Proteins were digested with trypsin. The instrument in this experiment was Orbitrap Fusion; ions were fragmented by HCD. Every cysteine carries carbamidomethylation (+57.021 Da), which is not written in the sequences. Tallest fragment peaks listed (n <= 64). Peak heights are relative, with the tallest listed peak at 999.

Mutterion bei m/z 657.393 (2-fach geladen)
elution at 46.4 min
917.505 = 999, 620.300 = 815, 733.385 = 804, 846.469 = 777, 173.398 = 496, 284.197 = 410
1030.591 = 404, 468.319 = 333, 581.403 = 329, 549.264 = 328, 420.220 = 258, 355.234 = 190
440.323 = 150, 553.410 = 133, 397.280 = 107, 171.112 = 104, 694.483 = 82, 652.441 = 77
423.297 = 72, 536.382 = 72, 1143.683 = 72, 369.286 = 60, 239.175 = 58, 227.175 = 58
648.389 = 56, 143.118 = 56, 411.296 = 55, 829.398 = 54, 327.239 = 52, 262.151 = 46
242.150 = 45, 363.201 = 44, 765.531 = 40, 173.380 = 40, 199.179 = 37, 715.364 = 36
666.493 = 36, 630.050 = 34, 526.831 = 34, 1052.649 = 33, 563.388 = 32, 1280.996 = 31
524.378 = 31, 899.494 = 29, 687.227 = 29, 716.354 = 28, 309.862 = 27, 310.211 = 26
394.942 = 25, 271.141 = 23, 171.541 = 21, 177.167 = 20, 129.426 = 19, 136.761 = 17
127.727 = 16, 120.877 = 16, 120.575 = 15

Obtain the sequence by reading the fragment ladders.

The precursor is at m/z 657.393, its charge is 2+, and its neutral mass is 1312.771 Da.

y ions read from the C-terminal end; the starting point is water plus a proton (19.018):
y2 262.151: +243.133 = maybe D + K, or R + S; order not shown
y3 363.201: +101.050 = T
y4 420.220: +57.019 = G
y5 549.264: +129.044 = E
y6 620.300: +71.036 = A
y7 733.385: +113.085 = L/I
y8 846.469: +113.084 = L/I
y9 917.505: +71.036 = A
y10 1030.591: +113.086 = L/I
y11 1143.683: +113.092 = L/I
The gap from the last y ion to the whole peptide (MH+) is 170.10, which corresponds to maybe A + V, or G + L/I; order not shown

Stepping through the b ions from the N-terminus, beginning from a proton (1.007):
b2 171.112: +170.105 = maybe A + V, or G + L/I; order not shown
b3 284.197: +113.085 = L/I
b4 397.280: +113.083 = L/I
b5 468.319: +71.039 = A
b6 581.403: +113.084 = L/I
b7 694.483: +113.080 = L/I
b8 765.531: +71.048 = A
b(n) 1052.649: +287.118 = maybe T + W; order not shown
What remains between the final b ion and the whole peptide (MH+, less water)? 243.12 = maybe D + K, or G + W, or R + S; order not shown

Partial sequence: <gap 170.105>LLALLAEGT<gap 243.133>. Each L may be isoleucine.

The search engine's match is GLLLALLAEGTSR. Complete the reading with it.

- GL: calculated 170.106, observed 170.105
- SR: calculated 243.133, observed 243.133
Its calculated mass is 1312.771 Da, and the precursor gives 1312.771.

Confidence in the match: very high
Interpreted peaks:
y2 262.151
y3 363.201
y4 420.220
y5 549.264
y6 620.300
y7 733.385
y8 846.469
y9 917.505
y10 1030.591
y11 1143.683
b2 171.112
b3 284.197
b4 397.280
b5 468.319
b6 581.403
b7 694.483
b8 765.531
b11 1052.649
y7-17 716.354
y9-18 899.494
b6-18 563.388
a2 143.118
a4 369.286
a5 440.323
a6 553.410
a7 666.493
p-18^2+ 648.389
int. LL-28 199.179
int. LL 227.175
int. LLLA 411.296